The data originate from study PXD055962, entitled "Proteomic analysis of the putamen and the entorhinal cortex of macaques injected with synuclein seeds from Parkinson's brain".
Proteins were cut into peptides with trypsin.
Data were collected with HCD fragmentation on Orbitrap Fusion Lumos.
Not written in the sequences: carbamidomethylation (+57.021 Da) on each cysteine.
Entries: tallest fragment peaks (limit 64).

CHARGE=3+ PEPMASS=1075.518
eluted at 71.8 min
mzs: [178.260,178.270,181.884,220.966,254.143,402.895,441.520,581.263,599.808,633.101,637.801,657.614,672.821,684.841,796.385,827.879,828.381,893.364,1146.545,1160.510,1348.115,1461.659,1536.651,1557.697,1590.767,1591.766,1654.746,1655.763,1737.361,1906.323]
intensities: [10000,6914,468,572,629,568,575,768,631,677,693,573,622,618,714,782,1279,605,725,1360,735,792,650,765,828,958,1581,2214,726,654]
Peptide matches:
1) SPEEGAETPVYLALLPPDAEGPHGQFVM(ox)EK [low]
Interpreted peaks:
  637.80 y11++
  1557.70 y14+
  1654.75 y15+
  827.88 y15++
  1160.51 b11+
  828.38 y15++ iso1
  1655.76 y15+ iso1